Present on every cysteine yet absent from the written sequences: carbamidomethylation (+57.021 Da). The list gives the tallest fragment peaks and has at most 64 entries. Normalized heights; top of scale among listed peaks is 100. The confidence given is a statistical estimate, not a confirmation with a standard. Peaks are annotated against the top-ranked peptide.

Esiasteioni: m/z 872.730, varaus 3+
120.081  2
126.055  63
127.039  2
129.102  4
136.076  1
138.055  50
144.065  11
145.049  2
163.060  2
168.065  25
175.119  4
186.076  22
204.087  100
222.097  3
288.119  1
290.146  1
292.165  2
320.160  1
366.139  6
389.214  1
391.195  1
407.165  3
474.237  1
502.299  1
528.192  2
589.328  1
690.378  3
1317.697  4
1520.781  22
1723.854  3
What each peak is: 175.119 y(1)+; 290.146 y(2)+; 389.214 y(3)+; 502.299 y(4)+; 589.328 y(5)+; 690.378 y(6)+; 288.119 b(3)+; 138.055 oxonium HexNAc fragment; 144.065 oxonium HexNAc fragment; 168.065 oxonium HexNAc-2H2O; 186.076 oxonium HexNAc-H2O; 204.087 oxonium HexNAc; 366.139 oxonium HexHexNAc; 528.192 oxonium Hex2HexNAc; 1317.697 Y0+; 1520.781 Y1+; 1723.854 Y2+
Candidate: TGEIN[+1298.4760]ITSIVDR [good]
Calculated monoisotopic mass: 2615.1696 Da
Matched intensity: 75%
Precursor neutral mass: 2615.168 Da

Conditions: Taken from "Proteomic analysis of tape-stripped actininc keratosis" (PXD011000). Origin (species): Homo sapiens. Recorded for this sample: material: skin stratum corneum (tape strip); clinical group: actinic keratosis lesion. The peptides result from digestion with trypsin. Note that the data were acquired on Q Exactive with HCD fragmentation.